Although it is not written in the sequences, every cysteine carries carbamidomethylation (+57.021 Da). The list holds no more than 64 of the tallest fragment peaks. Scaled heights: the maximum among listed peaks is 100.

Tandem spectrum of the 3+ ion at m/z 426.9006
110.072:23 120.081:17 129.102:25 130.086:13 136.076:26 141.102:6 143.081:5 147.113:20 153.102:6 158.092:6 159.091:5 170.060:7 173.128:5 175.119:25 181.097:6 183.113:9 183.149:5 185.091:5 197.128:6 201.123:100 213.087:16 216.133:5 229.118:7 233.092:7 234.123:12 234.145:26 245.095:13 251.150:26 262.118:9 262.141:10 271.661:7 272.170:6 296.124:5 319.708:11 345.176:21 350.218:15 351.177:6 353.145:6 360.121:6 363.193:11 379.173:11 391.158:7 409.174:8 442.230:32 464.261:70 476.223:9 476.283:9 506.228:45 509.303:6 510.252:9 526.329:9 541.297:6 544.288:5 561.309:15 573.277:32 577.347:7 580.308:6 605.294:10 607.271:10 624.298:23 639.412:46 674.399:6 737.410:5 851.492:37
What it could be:
- LHVNPLVPM(ox)DK	possible
- LHVNPIVPM(ox)DK	possible
Fragment matches, taking the likeliest candidate:
147.113 → y1
262.141 → y2
409.174 → y3
506.228 → y4
605.294 → y5
251.150 → b2
350.218 → b3
464.261 → b4
561.309 → b5
674.399 → b6
129.102 → y1-H2O
130.086 → y1-NH3
345.176 → y3-CH4SO
442.230 → y4-CH4SO
541.297 → y5-CH4SO
351.177 → y6-NH3^2
544.288 → b5-NH3
360.121 → internal PM(ox)D
110.072 → immonium H

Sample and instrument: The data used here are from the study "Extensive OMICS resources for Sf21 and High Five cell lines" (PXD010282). The study covers Spodoptera frugiperda and Trichoplusia ni. Conditions of this sample: strain: Sf21; material: cells; extract: tryptic peptides, high pH reversed-phase prefractionated; method: MaxQuant Andromeda peak list, HCD FTMS. Protease used: trypsin. Fragments with a clear isotope pattern were recalculated as singly charged ions.